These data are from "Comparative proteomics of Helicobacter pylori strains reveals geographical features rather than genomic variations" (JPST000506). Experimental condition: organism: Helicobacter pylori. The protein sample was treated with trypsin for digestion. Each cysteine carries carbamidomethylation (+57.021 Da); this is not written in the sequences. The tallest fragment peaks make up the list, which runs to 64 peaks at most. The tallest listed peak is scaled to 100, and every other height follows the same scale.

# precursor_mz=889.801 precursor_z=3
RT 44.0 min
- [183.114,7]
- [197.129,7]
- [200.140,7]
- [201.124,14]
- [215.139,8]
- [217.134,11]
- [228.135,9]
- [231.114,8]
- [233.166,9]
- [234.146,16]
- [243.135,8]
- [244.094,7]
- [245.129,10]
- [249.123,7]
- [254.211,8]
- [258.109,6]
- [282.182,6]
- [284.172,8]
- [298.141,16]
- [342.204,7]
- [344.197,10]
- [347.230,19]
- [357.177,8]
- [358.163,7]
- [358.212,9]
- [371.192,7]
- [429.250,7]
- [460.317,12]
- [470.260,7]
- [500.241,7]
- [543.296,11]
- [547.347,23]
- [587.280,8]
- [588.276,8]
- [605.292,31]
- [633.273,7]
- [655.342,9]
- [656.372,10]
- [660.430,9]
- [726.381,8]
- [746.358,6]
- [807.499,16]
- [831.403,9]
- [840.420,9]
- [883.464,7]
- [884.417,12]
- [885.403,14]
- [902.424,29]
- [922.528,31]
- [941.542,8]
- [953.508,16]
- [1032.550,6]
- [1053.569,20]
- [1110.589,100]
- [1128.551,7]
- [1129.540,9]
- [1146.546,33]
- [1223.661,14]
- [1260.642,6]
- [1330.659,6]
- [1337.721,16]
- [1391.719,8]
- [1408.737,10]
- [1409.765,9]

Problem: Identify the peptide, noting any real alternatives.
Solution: {"FTLNEPEAPFLANLGMDFLSILSK": "99%"}

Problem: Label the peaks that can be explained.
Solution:
y2 234.146
y3 347.230
y4 460.317
y5 547.347
y6 660.430
y7 807.499
y8 922.528
y9 1053.569
y10 1110.589
y11 1223.661
y12 1337.721
y13 1408.737
y23^2+ 1260.642
b2 249.123
b5 605.292
b7 831.403
b8 902.424
b10 1146.546
b12 1330.659
y13-NH3 1391.719
b2-H2O 231.114
b3-H2O 344.197
b5-H2O 587.280
b5-NH3 588.276
b8-H2O 884.417
b8-NH3 885.403
b10-H2O 1128.551
b10-NH3 1129.540
internal-LS-H2O 183.114
internal-TL-H2O 197.129
internal-LN-CO 200.140
internal-LS 201.124
internal-TL 215.139
internal-PF-CO 217.134
internal-LN 228.135
internal-NE 244.094
internal-PF 245.129
internal-PEA 298.141
internal-LNE 357.177
internal-PFL 358.212
internal-APFL 429.250
internal-PFLAN 543.296
internal-PEAPFL 655.342

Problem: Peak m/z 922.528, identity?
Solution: The peak at m/z 922.528 belongs to y8, i.e. the last 8 residues (DFLSILSK), charge 1+.

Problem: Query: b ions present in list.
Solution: b2, b5, b7, b8, b10 and b12.